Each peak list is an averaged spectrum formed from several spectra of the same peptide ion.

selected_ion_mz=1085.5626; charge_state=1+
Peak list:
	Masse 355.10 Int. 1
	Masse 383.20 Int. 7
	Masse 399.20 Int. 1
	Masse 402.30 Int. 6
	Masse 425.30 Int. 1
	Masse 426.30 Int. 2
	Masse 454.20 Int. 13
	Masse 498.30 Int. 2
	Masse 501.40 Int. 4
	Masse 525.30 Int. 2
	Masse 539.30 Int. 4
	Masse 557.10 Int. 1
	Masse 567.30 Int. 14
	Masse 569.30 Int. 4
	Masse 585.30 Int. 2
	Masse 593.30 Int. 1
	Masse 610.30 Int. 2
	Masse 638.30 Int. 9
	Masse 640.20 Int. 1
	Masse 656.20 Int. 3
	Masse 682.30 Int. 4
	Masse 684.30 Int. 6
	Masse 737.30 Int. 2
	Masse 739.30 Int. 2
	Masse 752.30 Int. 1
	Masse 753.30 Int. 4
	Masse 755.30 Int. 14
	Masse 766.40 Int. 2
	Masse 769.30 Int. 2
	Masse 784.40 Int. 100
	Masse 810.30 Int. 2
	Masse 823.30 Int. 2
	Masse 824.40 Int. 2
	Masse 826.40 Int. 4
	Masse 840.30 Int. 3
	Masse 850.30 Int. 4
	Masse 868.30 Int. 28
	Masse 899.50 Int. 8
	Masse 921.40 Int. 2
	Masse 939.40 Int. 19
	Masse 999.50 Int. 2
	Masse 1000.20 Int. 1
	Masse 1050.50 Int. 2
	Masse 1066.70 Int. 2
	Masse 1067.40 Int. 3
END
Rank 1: GEDPWVAIAK
Estimated probability: 0.99
Modifications: none
Calculated mass: 1084.5553 Da
Explained intensity: 63%
Cleavages seen: 6 of 9
Organism: Escherichia coli
Order taken from the database: G1-E2, P4-V6
Explained peaks:
567.30,b5-H2O
684.30,b6
755.30,b7
784.40,y7
868.30,b8
899.50,y8
921.40,b9-H2O
939.40,b9

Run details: Sample source (organism): Escherichia coli. Dissociation method: CID. Expect fragment mass errors of up to 0.5 m/z.